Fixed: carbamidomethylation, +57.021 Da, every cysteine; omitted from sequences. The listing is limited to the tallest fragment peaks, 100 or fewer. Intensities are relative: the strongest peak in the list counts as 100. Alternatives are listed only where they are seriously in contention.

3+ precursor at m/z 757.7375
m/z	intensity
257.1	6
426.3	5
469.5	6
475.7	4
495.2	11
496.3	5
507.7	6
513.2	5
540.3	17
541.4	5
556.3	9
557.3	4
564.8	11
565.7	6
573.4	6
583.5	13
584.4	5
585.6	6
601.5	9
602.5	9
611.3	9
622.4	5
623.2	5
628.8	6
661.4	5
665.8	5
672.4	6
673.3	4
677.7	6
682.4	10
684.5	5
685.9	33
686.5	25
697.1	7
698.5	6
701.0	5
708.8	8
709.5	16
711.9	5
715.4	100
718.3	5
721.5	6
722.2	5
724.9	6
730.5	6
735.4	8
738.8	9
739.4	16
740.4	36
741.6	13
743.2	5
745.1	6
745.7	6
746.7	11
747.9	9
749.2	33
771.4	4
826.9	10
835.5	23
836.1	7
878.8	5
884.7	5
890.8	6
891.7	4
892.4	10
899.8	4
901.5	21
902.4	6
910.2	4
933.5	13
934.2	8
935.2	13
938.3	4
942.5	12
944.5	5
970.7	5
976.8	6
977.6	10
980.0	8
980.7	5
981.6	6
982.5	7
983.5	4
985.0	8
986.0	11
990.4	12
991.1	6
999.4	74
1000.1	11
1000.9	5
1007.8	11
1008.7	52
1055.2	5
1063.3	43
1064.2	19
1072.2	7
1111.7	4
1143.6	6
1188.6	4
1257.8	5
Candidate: KKGCQPSDIENPRGSQTIKK [very strong, 99%]
Elemental formula: C94H163N31O32S | Backbone bonds with an ion: 9 of 19 | Protein: Integrin beta-1 (Itgb1, P09055) | Residues: 72-91 | Organism: Mus musculus | Neutral mass: 2270.191 Da | Stretches of unproven order: G3-Q5, P6-D8, I9-E10, N11-Q16
What each peak is: 715.4 is y19^3 | 999.4 is b18^2 | 1063.3 is b19^2 | 685.9 is y12^2 | 835.5 is y15^2 | 901.5 is b8 | 933.5 is b17-18^2 | 942.5 is b17^2 | 564.8 is y10^2 | 1007.8 is y18^2 | 682.4 is b6-17 | 892.4 is b16^2 | 602.5 is b5 | 1072.2 is y19^2 | 1143.6 is b10 | 902.4 is b8 iso1

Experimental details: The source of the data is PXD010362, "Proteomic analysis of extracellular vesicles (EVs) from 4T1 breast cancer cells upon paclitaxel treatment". Sample: Mus musculus. Experimental condition: strain: 4T1; material: extracellular vesicles; treatment: vehicle (cremophor); time: 72 h; medium: EV-depleted medium with 5% FBS. Spectrometer: LTQ Orbitrap Elite. The fragment scans are low resolution (about ±0.5 m/z).